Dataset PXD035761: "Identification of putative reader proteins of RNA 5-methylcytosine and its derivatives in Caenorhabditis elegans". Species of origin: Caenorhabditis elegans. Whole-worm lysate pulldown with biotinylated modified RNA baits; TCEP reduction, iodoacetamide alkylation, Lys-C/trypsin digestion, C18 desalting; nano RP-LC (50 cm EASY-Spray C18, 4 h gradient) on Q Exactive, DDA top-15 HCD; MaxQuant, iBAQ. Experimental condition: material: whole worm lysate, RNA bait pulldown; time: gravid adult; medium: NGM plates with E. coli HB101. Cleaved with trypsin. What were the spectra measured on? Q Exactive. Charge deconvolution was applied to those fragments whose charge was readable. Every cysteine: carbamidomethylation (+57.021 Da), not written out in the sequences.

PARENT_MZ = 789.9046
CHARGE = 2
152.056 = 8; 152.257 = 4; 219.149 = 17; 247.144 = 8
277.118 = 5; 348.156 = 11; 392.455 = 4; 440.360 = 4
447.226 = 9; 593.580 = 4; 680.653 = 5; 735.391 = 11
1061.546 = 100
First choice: VFEAAPTQPSTTTTK
Probability correct: 0.90
Elemental formula: C69H111N17O25
Calculated monoisotopic mass: 1577.7937 Da
Intensity explained: 85%
Backbone bonds with an ion: 4 of 14
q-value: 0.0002
Source protein: Isoform b of Cyclin-dependent kinase 12 (cdk-12, P46551-3)
Residues: 660-674
Taxon: Caenorhabditis elegans
Precursor neutral mass: 1577.795 Da
Residues the ladder does not order: V1-F2, E3-A4, P6-Q8, P9-K15
Fragment ions: 219.149 [a2], 247.144 [b2], 277.118 [FE internal], 348.156 [FEA internal], 447.226 [b4], 735.391 [y7], 1061.546 [y10]